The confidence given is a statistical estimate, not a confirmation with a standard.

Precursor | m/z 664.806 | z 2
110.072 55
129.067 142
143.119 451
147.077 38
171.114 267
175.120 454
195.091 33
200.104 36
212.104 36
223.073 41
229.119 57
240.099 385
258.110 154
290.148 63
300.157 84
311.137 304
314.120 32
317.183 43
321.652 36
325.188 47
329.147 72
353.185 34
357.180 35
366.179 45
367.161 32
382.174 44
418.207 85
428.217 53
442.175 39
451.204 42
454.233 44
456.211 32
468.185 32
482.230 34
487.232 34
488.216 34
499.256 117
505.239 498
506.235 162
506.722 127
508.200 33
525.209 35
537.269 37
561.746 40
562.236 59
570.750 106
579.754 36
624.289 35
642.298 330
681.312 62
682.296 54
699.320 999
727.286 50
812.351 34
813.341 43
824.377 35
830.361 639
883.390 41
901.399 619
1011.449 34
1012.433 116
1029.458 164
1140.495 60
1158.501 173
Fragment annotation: 110.072 imm. H, 143.119 a2, 171.114 b2, 175.120 y1, 195.091 int(GH), 200.104 int(QA), 229.119 int(VE), 240.099 int(EQ-H2O), 258.110 int(EQ), 290.148 y2, 300.157 b3, 311.137 int(EQA-H2O), 329.147 int(EQA), 357.180 int(VEQ), 418.207 y3, 428.217 b4, 451.204 y8++, 456.211 b9++, 468.185 int(HSQD), 482.230 b5-NH3, 487.232 y4-H2O, 488.216 y4-NH3, 499.256 b5, 505.239 y4, 506.722 y9-NH3++, 570.750 y10-H2O++, 579.754 y10++, 624.289 y5-H2O, 642.298 y5, 681.312 y6-H2O, 682.296 y6-NH3, 699.320 y6, 812.351 y7-H2O, 813.341 y7-NH3, 824.377 b8, 830.361 y7, 883.390 y8-H2O, 901.399 y8, 1011.449 y9-H2O, 1012.433 y9-NH3, 1029.458 y9, 1140.495 y10-H2O, 1158.501 y10
Sequences that fit:
#1 AVEQAMGHSQDR (confidence 0.99)
PTMs: none
Monoisotopic mass: 1327.5939 Da
Intensity explained: 87%
Bond coverage: 10 of 11
Protein match: Leucine-rich repeat-containing protein 45 (LRRC45, Q96CN5)
Taxon: Homo sapiens
Observed mass: 1327.597 Da

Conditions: Species of origin: Homo sapiens. The protease here was trypsin. MS/MS fragmentation: HCD.